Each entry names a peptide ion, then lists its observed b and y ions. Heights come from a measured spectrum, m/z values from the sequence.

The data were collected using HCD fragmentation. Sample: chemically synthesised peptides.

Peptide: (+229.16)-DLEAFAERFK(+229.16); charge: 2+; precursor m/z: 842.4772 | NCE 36
m/z 345.197 intensiteit 70 b1 | m/z 376.276 intensiteit 32 y1 |
m/z 440.266 intensiteit 2 y5++ | m/z 458.281 intensiteit 24 b2 |
m/z 513.800 intensiteit 4 y6++ | m/z 523.344 intensiteit 21 y2 |
m/z 549.319 intensiteit 29 y7++ | m/z 581.309 intensiteit 18 b8++ |
m/z 587.324 intensiteit 51 b3 | m/z 613.840 intensiteit 4 y8++ |
m/z 654.843 intensiteit 4 b9++ | m/z 658.361 intensiteit 28 b4 |
m/z 670.382 intensiteit 100 y9++ | m/z 679.445 intensiteit 26 y3 |
m/z 805.429 intensiteit 20 b5 | m/z 808.488 intensiteit 7 y4 |
m/z 876.466 intensiteit 15 b6 | m/z 879.525 intensiteit 15 y5 |
m/z 1005.509 intensiteit 18 b7 | m/z 1026.593 intensiteit 20 y6 |
m/z 1097.630 intensiteit 38 y7 | m/z 1161.610 intensiteit 7 b8 |
m/z 1226.673 intensiteit 25 y8 | m/z 1308.679 intensiteit 4 b9 |
m/z 1339.757 intensiteit 46 y9

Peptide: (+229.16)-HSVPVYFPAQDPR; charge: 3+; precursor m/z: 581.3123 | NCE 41
m/z 175.119 intensiteit 19 y1 | m/z 227.634 intensiteit 2 b2++ |
m/z 272.172 intensiteit 100 y2 | m/z 277.168 intensiteit 5 b3++ |
m/z 325.695 intensiteit 3 b4++ | m/z 367.229 intensiteit 12 b1 |
m/z 375.229 intensiteit 1 b5++ | m/z 454.261 intensiteit 27 b2 |
m/z 553.330 intensiteit 45 b3 | m/z 586.294 intensiteit 3 y5 |
m/z 650.382 intensiteit 4 b4 | m/z 683.347 intensiteit 15 y6 |
m/z 749.451 intensiteit 14 b5 | m/z 830.416 intensiteit 3 y7 |
m/z 912.514 intensiteit 3 b6 | m/z 993.479 intensiteit 3 y8

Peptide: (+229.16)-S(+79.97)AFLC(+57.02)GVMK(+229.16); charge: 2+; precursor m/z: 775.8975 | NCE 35
m/z 376.276 intensiteit 100 y1 | m/z 397.169 intensiteit 41 b1 |
m/z 468.206 intensiteit 6 b2 | m/z 507.316 intensiteit 59 y2 |
m/z 606.385 intensiteit 12 y3 | m/z 615.274 intensiteit 21 b3 |
m/z 663.406 intensiteit 49 y4 | m/z 728.358 intensiteit 8 b4 |
m/z 823.437 intensiteit 65 y5 | m/z 936.521 intensiteit 35 y6 |
m/z 1083.589 intensiteit 21 y7 | m/z 1154.626 intensiteit 23 y8

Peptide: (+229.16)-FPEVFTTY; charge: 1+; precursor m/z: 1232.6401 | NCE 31
m/z 283.129 intensiteit 5 y2 | m/z 377.239 intensiteit 100 b1 |
m/z 474.291 intensiteit 11 b2 | m/z 603.334 intensiteit 23 b3 |
m/z 702.402 intensiteit 18 b4 | m/z 849.471 intensiteit 13 b5 |
m/z 856.409 intensiteit 19 y7 | m/z 950.518 intensiteit 51 b6 |
m/z 1051.566 intensiteit 23 b7

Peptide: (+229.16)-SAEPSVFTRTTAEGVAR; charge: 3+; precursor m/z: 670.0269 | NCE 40
m/z 175.119 intensiteit 100 y1 | m/z 246.156 intensiteit 4 y2 |
m/z 266.148 intensiteit 9 y5++ | m/z 317.202 intensiteit 26 b1 |
m/z 388.239 intensiteit 23 b2 | m/z 402.246 intensiteit 44 y4 |
m/z 517.282 intensiteit 77 b3 | m/z 531.289 intensiteit 15 y5 |
m/z 602.326 intensiteit 18 y6 | m/z 602.830 intensiteit 5 b9++ |
m/z 701.367 intensiteit 51 b5 | m/z 703.373 intensiteit 23 y7 |
m/z 739.396 intensiteit 9 b12++ | m/z 746.399 intensiteit 56 y14++ |
m/z 800.435 intensiteit 29 b6 | m/z 803.917 intensiteit 23 b13++ |
m/z 804.421 intensiteit 52 y8 | m/z 832.428 intensiteit 48 b14++ |
m/z 846.439 intensiteit 10 y16++ | m/z 881.962 intensiteit 13 b15++ |
m/z 917.481 intensiteit 12 b16++ | m/z 947.504 intensiteit 7 b7

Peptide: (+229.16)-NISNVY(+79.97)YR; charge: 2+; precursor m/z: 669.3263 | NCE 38
m/z 175.119 intensiteit 100 y1 | m/z 338.182 intensiteit 17 y2 |
m/z 344.213 intensiteit 97 b1 | m/z 457.297 intensiteit 37 b2 |
m/z 544.329 intensiteit 23 b3 | m/z 581.212 intensiteit 13 y3 |
m/z 658.372 intensiteit 73 b4 | m/z 680.280 intensiteit 10 y4 |
m/z 757.441 intensiteit 50 b5 | m/z 794.323 intensiteit 13 y5 |
m/z 881.355 intensiteit 35 y6 | m/z 994.439 intensiteit 15 y7 |
m/z 1000.470 intensiteit 16 b6 | m/z 1163.534 intensiteit 18 b7

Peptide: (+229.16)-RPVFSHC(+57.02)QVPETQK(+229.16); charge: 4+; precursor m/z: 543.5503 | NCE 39
m/z 193.639 intensiteit 2 b1++ | m/z 252.671 intensiteit 3 y2++ |
m/z 303.195 intensiteit 6 y3++ | m/z 318.522 intensiteit 14 b6+++ |
m/z 365.234 intensiteit 3 b4++ | m/z 371.866 intensiteit 33 b7+++ |
m/z 376.276 intensiteit 75 y1 | m/z 386.271 intensiteit 8 b1 |
m/z 408.750 intensiteit 16 b5++ | m/z 414.552 intensiteit 74 b8+++ |
m/z 416.242 intensiteit 27 y5++ | m/z 447.575 intensiteit 5 b9+++ |
m/z 477.280 intensiteit 100 b6++ | m/z 504.334 intensiteit 33 y2 |
m/z 557.295 intensiteit 55 b7++ | m/z 582.393 intensiteit 1 b3 |
m/z 605.382 intensiteit 50 y3 | m/z 621.324 intensiteit 62 b8++ |
m/z 670.858 intensiteit 12 b9++ | m/z 729.461 intensiteit 2 b4 |
m/z 734.425 intensiteit 16 y4 | m/z 783.906 intensiteit 2 b11++ |
m/z 816.493 intensiteit 6 b5 | m/z 831.477 intensiteit 55 y5 |
m/z 930.546 intensiteit 1 y6 | m/z 953.552 intensiteit 4 b6

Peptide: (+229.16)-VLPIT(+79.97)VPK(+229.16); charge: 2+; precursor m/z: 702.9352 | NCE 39
m/z 329.239 intensiteit 91 b1 | m/z 376.276 intensiteit 14 y1 |
m/z 442.323 intensiteit 81 b2 | m/z 473.328 intensiteit 100 y2 |
m/z 539.375 intensiteit 5 b3 | m/z 572.397 intensiteit 12 y3 |
m/z 652.460 intensiteit 7 b4 | m/z 963.548 intensiteit 1 y6

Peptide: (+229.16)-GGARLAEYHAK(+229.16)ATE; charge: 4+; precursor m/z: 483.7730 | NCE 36
m/z 148.060 intensiteit 5 y1 | m/z 249.108 intensiteit 5 y2 |
m/z 286.179 intensiteit 7 b4++ | m/z 344.213 intensiteit 2 b2 |
m/z 378.240 intensiteit 4 b6++ | m/z 395.551 intensiteit 41 b9+++ |
m/z 415.250 intensiteit 5 b3 | m/z 419.230 intensiteit 15 b10+++ |
m/z 442.761 intensiteit 95 b7++ | m/z 443.253 intensiteit 39 y6++ |
m/z 524.293 intensiteit 100 b8++ | m/z 524.785 intensiteit 58 y7++ |
m/z 538.316 intensiteit 11 b11+++ | m/z 561.995 intensiteit 4 b12+++ |
m/z 589.306 intensiteit 1 y8++ | m/z 592.822 intensiteit 20 b9++ |
m/z 595.677 intensiteit 2 b13+++ | m/z 624.825 intensiteit 2 y9++ |
m/z 628.341 intensiteit 4 b10++ | m/z 677.403 intensiteit 15 y4 |
m/z 748.440 intensiteit 17 y5 | m/z 884.515 intensiteit 1 b7 |
m/z 885.499 intensiteit 2 y6